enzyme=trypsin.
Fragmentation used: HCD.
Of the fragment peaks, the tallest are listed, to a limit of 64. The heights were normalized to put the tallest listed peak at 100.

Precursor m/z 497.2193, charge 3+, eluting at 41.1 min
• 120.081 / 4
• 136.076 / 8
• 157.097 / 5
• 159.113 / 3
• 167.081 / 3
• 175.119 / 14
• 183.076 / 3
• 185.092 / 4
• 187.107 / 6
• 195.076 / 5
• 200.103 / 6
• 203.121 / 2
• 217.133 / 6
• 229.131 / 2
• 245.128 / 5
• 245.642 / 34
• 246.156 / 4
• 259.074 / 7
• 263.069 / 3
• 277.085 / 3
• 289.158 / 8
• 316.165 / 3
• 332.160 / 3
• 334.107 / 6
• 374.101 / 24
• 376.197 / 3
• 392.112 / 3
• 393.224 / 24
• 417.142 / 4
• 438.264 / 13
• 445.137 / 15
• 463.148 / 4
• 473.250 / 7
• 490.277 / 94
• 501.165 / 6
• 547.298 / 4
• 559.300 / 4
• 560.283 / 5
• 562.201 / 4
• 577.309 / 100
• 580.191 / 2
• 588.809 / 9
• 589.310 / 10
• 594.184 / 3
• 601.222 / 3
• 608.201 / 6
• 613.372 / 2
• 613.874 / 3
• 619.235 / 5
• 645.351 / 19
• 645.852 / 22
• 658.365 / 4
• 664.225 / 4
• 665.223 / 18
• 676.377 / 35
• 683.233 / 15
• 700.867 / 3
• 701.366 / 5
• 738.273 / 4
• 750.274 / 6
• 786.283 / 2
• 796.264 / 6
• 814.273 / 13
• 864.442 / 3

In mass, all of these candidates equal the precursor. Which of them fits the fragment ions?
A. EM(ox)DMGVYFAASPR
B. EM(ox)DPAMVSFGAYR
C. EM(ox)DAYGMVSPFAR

Chosen: C (EM(ox)DAYGMVSPFAR). A count of matched b and y ions gives 3 for A, 3 for B and 14 for C.

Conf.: 99%
Interpreted peaks: 120.081 immonium F | 136.076 immonium Y | 157.097 internal SP-CO | 159.113 internal VS-CO | 167.081 internal SP-H2O | 175.119 y1 | 185.092 internal SP | 187.107 internal VS | 217.133 internal PF-CO | 229.131 y2-NH3 | 245.128 internal PF | 245.642 y4++ | 246.156 y2 | 259.074 b2-H2O | 263.069 internal M(ox)D | 277.085 b2 | 289.158 y5++ | 316.165 internal PFA | 332.160 internal SPF | 334.107 internal M(ox)DA | 374.101 b3-H2O | 376.197 y3-NH3 | 392.112 b3 | 393.224 y3 | 445.137 b4-H2O | 463.148 b4 | 473.250 y4-NH3 | 490.277 y4 | 559.300 y5-H2O | 560.283 y5-NH3 | 577.309 y5 | 608.201 b5-H2O | 619.235 b6-CH4SO | 658.365 y6-H2O | 665.223 b6-H2O | 676.377 y6 | 683.233 b6 | 750.274 b7-CH4SO | 786.283 a7 | 796.264 b7-H2O | 814.273 b7 | 864.442 y8